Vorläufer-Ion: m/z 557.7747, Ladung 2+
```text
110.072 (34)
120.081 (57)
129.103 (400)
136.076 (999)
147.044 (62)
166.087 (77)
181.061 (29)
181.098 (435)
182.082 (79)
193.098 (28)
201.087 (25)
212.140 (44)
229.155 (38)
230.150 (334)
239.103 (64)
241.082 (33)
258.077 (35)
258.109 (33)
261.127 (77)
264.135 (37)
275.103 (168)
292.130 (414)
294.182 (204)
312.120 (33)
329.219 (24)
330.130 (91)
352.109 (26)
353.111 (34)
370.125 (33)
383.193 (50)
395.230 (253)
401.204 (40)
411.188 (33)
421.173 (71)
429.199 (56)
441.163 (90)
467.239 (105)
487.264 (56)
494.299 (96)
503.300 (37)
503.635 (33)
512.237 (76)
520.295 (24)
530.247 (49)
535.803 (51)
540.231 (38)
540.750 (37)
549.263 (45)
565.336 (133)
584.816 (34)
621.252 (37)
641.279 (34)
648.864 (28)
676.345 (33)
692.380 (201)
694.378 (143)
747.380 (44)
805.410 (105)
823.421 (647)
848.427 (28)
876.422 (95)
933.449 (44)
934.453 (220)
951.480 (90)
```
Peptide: YQEEAVTKF
Estimated probability: 99%
Calculated monoisotopic mass: 1113.5342 Da
Explained intensity: 64%
Protein: Tripeptidyl-peptidase 1 (TPP1, O14773)
Protein positions: 421-429
Species: Homo sapiens
Precursor neutral mass: 1113.535 Da
Fragment annotation:
imm F	120.08
imm Y	136.08
y1	166.09
internal-EA	201.09
internal-TK-H2O	212.14
internal-TK	230.15
internal-QE	258.11
a2	264.14
b2-NH3	275.10
b2	292.13
y2	294.18
internal-EEA-H2O	312.12
internal-VTK	329.22
internal-EEA	330.13
y3	395.23
internal-EAVT	401.20
b3	421.17
internal-EEAV	429.20
y8-H2O++	467.24
y4	494.30
prec-NH3++	549.26
y5	565.34
b5	621.25
y6	694.38
y7-H2O	805.41
y7	823.42
y8-NH3	934.45
y8	951.48

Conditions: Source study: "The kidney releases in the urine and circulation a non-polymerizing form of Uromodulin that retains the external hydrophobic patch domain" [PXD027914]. The analysed material came from Homo sapiens. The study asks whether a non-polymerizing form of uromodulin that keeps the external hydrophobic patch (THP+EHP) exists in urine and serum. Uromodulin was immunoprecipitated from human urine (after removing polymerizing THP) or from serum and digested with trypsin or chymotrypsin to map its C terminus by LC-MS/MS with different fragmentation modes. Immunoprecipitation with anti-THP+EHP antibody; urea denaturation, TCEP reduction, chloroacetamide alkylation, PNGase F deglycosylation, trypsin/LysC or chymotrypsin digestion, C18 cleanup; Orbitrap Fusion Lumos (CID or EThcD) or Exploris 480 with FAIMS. Experimental condition: method: Orbitrap Fusion Lumos, chymotrypsin digest, EThcD. Digestion: chymotrypsin. Fragmentation | HCD.